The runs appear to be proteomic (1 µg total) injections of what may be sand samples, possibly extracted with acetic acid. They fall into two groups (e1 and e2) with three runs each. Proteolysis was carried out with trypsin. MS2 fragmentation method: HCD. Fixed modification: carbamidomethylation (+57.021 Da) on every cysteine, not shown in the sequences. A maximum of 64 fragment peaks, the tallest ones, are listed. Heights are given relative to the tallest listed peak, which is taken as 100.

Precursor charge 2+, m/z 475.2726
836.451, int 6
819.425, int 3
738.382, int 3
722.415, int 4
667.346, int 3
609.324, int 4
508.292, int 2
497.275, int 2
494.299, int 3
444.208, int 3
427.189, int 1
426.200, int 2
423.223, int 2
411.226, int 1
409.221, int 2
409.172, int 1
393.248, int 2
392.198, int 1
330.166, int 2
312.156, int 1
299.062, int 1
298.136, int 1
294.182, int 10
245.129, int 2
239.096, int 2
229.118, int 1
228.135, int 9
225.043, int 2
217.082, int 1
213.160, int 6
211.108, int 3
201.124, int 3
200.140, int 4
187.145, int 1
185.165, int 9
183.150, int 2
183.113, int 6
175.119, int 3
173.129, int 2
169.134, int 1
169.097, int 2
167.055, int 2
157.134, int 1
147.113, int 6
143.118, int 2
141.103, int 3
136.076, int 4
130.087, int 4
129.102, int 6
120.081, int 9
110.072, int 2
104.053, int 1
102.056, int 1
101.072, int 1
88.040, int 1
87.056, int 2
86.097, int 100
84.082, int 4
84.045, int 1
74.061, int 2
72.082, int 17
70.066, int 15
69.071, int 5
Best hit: INLDTVFK (confidence 99%)
Calculated monoisotopic mass: 948.5280 Da | Explained intensity: 71% | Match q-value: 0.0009 | Order not shown by the fragments: none
Assigned peaks:
ion	m/z
imm L/I	86.10
imm V	72.08
y2	294.18
b2	228.14
imm F	120.08
y1	147.11
y7	836.45
internal TV-H2O	183.11
y1-H2O	129.10
imm K-NH3	84.08
y6	722.42
a2	200.14
y5	609.32
y1-NH3	130.09
y4	494.30
b2-NH3	211.11
y7-NH3	819.43
internal TV	201.12
internal NLDT	444.21
internal TV-CO	173.13
internal LDT	330.17
imm T	74.06
imm N	87.06
y3	393.25
internal LD	229.12
imm D	88.04
internal LDT-H2O	312.16
internal DT	217.08